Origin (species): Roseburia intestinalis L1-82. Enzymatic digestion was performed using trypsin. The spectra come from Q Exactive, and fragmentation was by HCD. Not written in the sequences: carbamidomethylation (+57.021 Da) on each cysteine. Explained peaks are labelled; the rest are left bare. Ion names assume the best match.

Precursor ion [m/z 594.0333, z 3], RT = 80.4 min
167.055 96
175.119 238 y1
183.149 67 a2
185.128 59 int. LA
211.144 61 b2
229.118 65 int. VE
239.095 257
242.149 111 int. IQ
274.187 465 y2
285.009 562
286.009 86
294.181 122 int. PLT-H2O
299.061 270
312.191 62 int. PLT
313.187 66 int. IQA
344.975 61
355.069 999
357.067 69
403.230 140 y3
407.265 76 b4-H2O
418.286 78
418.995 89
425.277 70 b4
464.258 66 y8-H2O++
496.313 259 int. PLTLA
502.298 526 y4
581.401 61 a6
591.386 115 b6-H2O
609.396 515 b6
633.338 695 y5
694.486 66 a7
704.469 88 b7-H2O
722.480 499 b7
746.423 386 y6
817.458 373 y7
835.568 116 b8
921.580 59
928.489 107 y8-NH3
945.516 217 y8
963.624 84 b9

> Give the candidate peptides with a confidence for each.
* LPLTLAIIQALMVEVR [98%]

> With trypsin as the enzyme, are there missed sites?
Missed cleavages: none.

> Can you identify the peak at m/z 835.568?
The ion observed at m/z 835.568 is b8. It represents the first 8 residues (LPLTLAII), charge 1+.

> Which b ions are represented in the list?
b2, b4, b6, b7, b8 and b9.

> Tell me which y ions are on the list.
y1, y2, y3, y4, y5, y6, y7 and y8.